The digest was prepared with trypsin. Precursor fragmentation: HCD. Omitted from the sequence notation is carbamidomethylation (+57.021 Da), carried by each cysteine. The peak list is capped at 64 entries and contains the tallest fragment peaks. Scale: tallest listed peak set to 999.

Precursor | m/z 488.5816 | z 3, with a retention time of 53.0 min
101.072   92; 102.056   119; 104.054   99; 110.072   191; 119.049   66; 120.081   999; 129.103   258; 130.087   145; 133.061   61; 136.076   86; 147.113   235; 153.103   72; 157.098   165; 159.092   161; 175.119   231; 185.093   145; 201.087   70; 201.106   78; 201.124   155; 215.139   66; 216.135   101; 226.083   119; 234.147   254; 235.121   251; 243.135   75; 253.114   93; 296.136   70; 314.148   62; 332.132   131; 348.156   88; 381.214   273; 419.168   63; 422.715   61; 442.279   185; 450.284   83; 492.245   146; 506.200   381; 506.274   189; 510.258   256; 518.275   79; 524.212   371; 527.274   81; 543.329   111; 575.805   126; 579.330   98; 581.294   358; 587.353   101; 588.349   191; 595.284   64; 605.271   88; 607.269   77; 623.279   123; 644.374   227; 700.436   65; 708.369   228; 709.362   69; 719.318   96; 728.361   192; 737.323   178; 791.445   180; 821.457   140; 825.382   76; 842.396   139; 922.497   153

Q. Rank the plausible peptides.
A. QNAPMTLEEFRK
Estimated confidence: almost certain, 99%

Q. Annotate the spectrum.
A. {"147.113": "y_1", "450.284": "y_3", "579.330": "y_4", "708.369": "y_5", "821.457": "y_6", "922.497": "y_7", "527.274": "y_8^2+", "575.805": "y_9^2+", "314.148": "b_3", "129.103": "y_1-H2O", "130.087": "y_1-NH3", "518.275": "y_8-H2O^2+", "226.083": "b_2-NH3", "296.136": "b_3-H2O", "101.072": "a_1", "102.056": "E immonium", "104.054": "M immonium", "120.081": "F immonium"}
Probable second peptide in the scan: HPDSSVNFAEFSK (3+), giving y_2 234.147, b_2 235.121, y_3 381.214, y_4 510.258, b_5 524.212, y_5 581.294, b_6 623.279, y_6 728.361, b_7 737.323